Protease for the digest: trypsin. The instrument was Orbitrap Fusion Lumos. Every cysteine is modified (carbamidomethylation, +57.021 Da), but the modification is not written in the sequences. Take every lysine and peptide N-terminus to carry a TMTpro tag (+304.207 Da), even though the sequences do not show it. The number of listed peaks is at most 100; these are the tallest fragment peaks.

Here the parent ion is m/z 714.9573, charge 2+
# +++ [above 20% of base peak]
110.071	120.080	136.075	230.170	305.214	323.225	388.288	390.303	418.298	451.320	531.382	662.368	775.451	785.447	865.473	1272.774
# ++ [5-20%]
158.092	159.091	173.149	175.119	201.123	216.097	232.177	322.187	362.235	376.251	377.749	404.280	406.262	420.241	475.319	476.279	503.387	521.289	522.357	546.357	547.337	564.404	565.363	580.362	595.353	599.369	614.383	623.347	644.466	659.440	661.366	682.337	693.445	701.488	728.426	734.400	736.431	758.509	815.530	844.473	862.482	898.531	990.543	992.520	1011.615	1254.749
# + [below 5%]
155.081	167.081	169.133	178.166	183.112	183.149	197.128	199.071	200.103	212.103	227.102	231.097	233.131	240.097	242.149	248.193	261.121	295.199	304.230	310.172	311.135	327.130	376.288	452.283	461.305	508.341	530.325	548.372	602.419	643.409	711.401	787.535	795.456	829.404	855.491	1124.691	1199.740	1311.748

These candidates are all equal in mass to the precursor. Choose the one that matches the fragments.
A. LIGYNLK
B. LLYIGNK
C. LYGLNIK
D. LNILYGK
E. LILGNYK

Answer: E (LILGNYK).

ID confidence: 99%
Interpreted peaks: 136.075 is imm. Y; 305.214 is intact tag; 390.303 is a1; 418.298 is b1; 451.320 is y1; 503.387 is a2; 531.382 is b2; 614.383 is y2; 644.466 is b3; 701.488 is b4; 711.401 is y3-NH3; 728.426 is y3; 785.447 is y4; 787.535 is a5; 815.530 is b5; 898.531 is y5; 1011.615 is y6
Probably mixed in: GNFLEIK (2+), giving 476.279 is b2; 564.404 is y2; 623.347 is b3; 693.445 is y3; 736.431 is b4; 865.473 is b5